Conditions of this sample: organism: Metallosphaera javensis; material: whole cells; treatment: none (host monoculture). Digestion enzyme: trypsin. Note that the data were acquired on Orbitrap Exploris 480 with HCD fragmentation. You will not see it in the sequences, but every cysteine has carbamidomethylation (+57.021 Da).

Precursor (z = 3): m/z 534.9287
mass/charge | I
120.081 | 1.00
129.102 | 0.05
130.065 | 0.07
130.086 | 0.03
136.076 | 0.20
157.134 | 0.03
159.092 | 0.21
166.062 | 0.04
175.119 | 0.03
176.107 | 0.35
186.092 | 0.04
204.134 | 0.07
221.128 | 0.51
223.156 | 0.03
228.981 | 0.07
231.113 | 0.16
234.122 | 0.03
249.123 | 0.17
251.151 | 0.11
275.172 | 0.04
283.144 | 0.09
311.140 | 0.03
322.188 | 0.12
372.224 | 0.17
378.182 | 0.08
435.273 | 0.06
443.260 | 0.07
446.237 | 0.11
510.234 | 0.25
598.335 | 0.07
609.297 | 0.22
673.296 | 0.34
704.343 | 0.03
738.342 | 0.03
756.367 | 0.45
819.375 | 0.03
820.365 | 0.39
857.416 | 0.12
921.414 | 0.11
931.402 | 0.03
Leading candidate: LHALYWDNM[Oxidation]APAGK [very high]
Modifications: oxidation on M9
Calculated monoisotopic mass: 1601.7660 Da
Share of listed intensity explained: 21%
Precursor neutral mass: 1601.764 Da
Order taken from the database: L1-H2, N8-M9, G13-K14
Assigned peaks: 129.102 (y1-H2O); 130.086 (y1-NH3); 136.076 (Imm-Y); 159.092 (Imm-W); 204.134 (y2); 223.156 (a2); 251.151 (b2); 275.172 (y3); 322.188 (b3); 372.224 (y4); 435.273 (b4); 443.260 (y5); 598.335 (b5); 704.343 (y7); 819.375 (y8)